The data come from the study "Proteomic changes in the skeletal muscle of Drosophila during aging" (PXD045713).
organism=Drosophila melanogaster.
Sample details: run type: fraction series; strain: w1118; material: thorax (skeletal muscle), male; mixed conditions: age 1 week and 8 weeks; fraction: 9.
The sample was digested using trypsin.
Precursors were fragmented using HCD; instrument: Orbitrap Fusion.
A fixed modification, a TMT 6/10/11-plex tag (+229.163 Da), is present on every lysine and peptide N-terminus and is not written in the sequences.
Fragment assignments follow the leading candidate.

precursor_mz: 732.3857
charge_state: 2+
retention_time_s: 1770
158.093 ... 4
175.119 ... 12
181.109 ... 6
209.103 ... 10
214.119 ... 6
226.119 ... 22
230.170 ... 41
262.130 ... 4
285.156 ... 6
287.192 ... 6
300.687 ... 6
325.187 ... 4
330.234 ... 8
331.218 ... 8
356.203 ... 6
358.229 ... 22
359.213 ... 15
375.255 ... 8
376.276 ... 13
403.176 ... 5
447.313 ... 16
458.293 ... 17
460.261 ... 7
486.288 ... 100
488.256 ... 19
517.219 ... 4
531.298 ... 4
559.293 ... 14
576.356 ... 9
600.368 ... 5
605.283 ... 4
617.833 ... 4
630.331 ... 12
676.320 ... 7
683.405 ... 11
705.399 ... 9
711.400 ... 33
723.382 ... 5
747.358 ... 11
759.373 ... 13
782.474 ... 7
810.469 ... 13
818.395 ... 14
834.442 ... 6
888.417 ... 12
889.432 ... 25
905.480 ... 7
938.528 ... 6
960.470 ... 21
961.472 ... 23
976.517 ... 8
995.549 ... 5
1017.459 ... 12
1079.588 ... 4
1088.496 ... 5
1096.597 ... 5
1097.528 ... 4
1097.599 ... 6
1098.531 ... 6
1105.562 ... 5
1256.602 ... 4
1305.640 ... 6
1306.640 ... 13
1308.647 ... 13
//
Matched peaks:
- cleaved tag, 230.17
- a1, 331.22
- b1, 359.21
- y1, 376.28
- y2, 447.31
- a2, 460.26
- b2, 488.26
- a3, 531.30
- b3, 559.29
- y3, 576.36
- b4, 630.33
- y4, 705.40
- p-H2O(2+), 723.38
- b5, 759.37
- y5, 834.44
- b6, 888.42
- y6, 905.48
- y7, 976.52
- b7, 1017.46
- b8, 1088.50
- y8, 1105.56
Potential peptides: {"EEAAEEEAK": "99%"}
Modifications: only the fixed ones
Elemental formula: C56[13C]8H104N12[15N]2O24
Calculated mass: 1462.7557 Da
Precursor error: +0.8 ppm
Matched intensity: 32%
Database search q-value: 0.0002
Measured neutral mass: 1462.757 Da
Stretches of unproven order: none
Likely also present: GAQPQVQGTHAAAAAANNMR, charge 3, m/z 731.71; its peaks: y1 175.12, b2 358.23, b3 486.29, y5 605.28, y6 676.32, b5 711.40, y7 747.36, b6 810.47, y8 818.40, y9 889.43, b7 938.53, y10 960.47, b8 995.55, b9 1096.60, y11 1097.53